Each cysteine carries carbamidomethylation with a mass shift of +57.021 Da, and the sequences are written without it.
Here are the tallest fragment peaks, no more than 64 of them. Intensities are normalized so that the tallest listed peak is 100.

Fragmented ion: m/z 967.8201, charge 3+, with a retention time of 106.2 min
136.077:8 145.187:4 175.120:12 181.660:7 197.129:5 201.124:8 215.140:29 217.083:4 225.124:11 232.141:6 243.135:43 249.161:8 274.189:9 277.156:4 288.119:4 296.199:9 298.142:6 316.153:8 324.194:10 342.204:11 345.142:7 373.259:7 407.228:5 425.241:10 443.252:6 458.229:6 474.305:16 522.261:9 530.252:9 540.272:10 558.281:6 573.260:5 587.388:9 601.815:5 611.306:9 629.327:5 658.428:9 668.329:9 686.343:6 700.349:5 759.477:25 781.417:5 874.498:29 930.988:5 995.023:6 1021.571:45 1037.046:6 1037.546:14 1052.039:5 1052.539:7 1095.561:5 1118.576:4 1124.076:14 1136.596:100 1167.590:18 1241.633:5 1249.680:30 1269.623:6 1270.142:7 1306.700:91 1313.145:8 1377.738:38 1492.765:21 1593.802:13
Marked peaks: y1 +R (175.120), y2 +G (232.141), y11++ (601.815), y17++ (930.988), y19++ +GA (995.023), y20++ +N (1052.039), y21++ +S (1095.561), y22++ +G (1124.076), y23++ +S (1167.590), y25++ +GF (1269.623), y26++ +S (1313.145), b2 +YL (277.156), a2 (249.161), Imm-Y (136.077), y20++ isotope (1052.539)
Putative peptide: YLSGFSGSNGALLVFADERDAVLATDGR
Match confidence: strong
Other candidates: none found
Chemical formula: C127H197N35O43
Monoisotopic mass: 2900.4305 Da
From protein: Probable cytoplasmic peptidase PepQ (pepQ, I6YDN6)
Species: Mycobacterium tuberculosis
Probable second peptide in the scan: ELVTDAGLDFDTALTVVR/2 at m/z 968.01, with b2 (243.135), y2 (274.189), b3 (342.204), y3 (373.259), b4 (443.252), y4 (474.305), b5 (558.281), y5 (587.388), y6 (658.428), y7 (759.477), y8 (874.498), y9 (1021.571), y10 (1136.596), y11 (1249.680), y12 (1306.700), y13 (1377.738), y14 (1492.765)

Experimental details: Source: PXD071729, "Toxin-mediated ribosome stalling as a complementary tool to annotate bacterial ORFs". Material from Mycobacterium tuberculosis H37Rv was analysed. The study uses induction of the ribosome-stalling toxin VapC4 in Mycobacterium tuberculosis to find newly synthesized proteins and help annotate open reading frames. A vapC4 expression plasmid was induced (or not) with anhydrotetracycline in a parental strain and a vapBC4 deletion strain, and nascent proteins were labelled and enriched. The sample was digested using trypsin. Measured on Orbitrap Eclipse.